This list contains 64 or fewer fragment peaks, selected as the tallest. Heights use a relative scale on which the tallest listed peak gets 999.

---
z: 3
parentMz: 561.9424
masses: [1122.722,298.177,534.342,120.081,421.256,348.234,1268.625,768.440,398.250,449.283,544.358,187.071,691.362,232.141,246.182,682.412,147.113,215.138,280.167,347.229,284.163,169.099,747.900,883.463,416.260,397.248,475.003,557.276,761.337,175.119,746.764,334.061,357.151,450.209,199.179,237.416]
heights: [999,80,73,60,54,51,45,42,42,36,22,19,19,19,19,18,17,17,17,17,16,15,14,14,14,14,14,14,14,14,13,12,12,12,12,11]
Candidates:
#1 ADPAFGNQDSFIFVR (0.90)
Modified residues: none
Calculated mass: 1682.8053 Da
Error: +0.1 ppm
Share of listed intensity explained: 15%
Bond coverage: 6 of 14
Source protein: 5'-3' exoribonuclease (LOC113504793, A0A7E5WQL7)
Protein positions: 289-303
Protein's organism: Trichoplusia ni
Stretches of unproven order: A1-D2, P3-Q8, S10-F11, F13-V14
Identified fragments: 120.08 is immonium F | 175.12 is y1 | 187.07 is b2 | 421.26 is y3 | 534.34 is y4 | 768.44 is y6 | 883.46 is y7

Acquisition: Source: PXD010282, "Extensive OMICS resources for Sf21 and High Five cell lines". Species in the dataset: Spodoptera frugiperda and Trichoplusia ni. Sample conditions: strain: High Five; material: cells; extract: tryptic peptides, high pH reversed-phase prefractionated; method: MaxQuant Andromeda peak list, HCD FTMS. Proteins were subjected to digestion with trypsin. Charge deconvolution was applied to those fragments whose charge was readable.